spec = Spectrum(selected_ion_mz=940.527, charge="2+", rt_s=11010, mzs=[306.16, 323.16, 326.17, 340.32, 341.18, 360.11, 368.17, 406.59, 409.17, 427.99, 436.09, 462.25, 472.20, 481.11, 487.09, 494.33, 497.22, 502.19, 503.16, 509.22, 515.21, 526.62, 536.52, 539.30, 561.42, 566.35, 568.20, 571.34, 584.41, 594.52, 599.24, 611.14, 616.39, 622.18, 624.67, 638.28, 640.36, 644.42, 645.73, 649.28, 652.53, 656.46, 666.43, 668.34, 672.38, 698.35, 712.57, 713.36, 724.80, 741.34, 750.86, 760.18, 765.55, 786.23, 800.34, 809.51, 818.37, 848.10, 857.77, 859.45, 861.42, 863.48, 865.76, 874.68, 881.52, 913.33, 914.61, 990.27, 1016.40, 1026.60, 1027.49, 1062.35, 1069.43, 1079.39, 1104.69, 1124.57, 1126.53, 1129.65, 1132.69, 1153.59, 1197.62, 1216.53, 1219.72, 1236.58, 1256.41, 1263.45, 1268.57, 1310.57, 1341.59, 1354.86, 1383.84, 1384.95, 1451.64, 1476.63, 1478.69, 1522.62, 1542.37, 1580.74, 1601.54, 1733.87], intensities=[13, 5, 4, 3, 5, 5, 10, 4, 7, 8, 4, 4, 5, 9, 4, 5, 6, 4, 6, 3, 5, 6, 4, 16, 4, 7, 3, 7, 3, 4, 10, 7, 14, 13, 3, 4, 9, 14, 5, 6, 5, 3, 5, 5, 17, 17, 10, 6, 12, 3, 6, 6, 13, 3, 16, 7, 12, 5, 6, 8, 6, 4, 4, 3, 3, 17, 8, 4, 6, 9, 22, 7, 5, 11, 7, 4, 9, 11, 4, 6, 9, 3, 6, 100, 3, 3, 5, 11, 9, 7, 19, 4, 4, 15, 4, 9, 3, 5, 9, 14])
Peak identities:
a3: 306.16
y3-NH3: 341.18
y4: 472.20
b4: 497.22
y5-NH3: 568.20
a5: 616.39
b5: 644.42
y6: 672.38
b6: 741.34
y7: 800.34
y8: 913.33
y9: 1026.60
y11-NH3: 1219.72
y11: 1236.58
y12: 1383.84
y12 isotope: 1384.95
b13: 1522.62
b15: 1733.87
Best candidate: YGIYFPLLLQSLNNPK
Certainty: 99%
Close rivals: n/a
Modifications: none
Molecular formula: C91H138N20O23
Monoisotopic mass: 1879.0244 Da
Bonds covered: 10 of 15
Precursor neutral mass: 1879.039 Da
Residues whose order the peaks leave open: Y1-Y4, S11-L12, N14-P15

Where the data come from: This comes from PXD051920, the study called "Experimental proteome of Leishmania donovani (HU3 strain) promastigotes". The sample was taken from Leishmania donovani. Recorded for this sample: strain: HU3; material: promastigote cells; time: mid-logarithmic growth phase; medium: RPMI with 10% fetal bovine serum and hemin. Digestion enzyme: trypsin. The instrument was LTQ Orbitrap Velos. Fragment m/z values are accurate only to about 0.5.